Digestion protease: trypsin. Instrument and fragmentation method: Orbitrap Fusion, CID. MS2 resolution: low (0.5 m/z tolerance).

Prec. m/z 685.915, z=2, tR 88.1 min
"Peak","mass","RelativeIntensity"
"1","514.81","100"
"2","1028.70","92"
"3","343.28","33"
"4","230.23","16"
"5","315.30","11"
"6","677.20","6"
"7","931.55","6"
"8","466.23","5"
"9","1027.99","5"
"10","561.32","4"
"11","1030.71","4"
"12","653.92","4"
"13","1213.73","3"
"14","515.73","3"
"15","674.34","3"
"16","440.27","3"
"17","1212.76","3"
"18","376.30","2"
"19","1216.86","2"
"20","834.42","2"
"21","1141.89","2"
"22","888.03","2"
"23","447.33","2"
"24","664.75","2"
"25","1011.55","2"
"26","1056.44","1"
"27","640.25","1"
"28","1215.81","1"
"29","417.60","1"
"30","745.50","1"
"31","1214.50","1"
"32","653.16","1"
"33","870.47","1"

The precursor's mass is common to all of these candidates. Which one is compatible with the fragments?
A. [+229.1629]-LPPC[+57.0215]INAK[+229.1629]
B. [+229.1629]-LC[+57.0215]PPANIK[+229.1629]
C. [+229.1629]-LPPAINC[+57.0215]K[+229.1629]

Best fit: A
How many b and y ions does each candidate match? 12 for A, 5 for B and 9 for C.

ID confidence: 99%
Fragment annotation: 514.81 = y7^2+; 1028.70 = y7; 343.28 = b1; 315.30 = a1; 931.55 = y6; 466.23 = y6^2+; 561.32 = y3; 674.34 = y4; 440.27 = b2; 376.30 = y1; 834.42 = y5; 447.33 = y2